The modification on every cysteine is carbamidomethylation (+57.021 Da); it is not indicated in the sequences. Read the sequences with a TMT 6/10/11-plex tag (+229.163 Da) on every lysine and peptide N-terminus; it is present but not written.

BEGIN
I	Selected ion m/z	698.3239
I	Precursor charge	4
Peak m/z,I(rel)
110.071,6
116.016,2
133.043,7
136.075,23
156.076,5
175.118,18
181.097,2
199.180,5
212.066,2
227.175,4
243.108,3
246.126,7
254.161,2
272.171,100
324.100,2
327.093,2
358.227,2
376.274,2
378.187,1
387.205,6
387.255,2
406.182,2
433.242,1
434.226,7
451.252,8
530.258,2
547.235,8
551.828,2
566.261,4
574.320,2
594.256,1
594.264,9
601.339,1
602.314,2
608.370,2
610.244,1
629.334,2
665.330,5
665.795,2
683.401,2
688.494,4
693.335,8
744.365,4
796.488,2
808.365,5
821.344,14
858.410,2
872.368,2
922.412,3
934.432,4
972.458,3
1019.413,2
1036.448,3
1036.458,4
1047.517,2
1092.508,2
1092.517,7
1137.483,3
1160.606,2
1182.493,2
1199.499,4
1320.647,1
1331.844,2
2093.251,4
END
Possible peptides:
1) GM(ox)CVDNNYCLLLPNGHYHDPR (99%)
Modifications: oxidation on M2 | Elemental formula: C116[13C]4H181N34[15N]O36S3 | Calculated monoisotopic mass: 2789.2675 Da | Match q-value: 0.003 | Neutral mass: 2789.266 Da | Residues whose order the peaks leave open: G1-M2, C9-L12, P13-H18
Peak assignments: 110.071 -> immonium H, 133.043 -> immonium C(cam), 136.075 -> immonium Y, 175.118 -> y1, 272.171 -> y2, 387.205 -> y3, 434.226 -> b2, 566.261 -> a3, 594.256 -> b3, 629.334 -> b4-CH4SO, 693.335 -> b4, 744.365 -> b5-CH4SO, 808.365 -> b5, 858.410 -> b6-CH4SO, 922.412 -> b6, 1019.413 -> b7-NH3, 1036.448 -> b7, 1092.508 -> y9, 1182.493 -> b8-NH3, 1199.499 -> b8

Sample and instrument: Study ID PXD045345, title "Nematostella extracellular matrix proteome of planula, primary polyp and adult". The sample was obtained from Nematostella vectensis. Conditions of this sample: material: decellularized mesoglea (extracellular matrix). Protease: trypsin. Acquired on Q Exactive.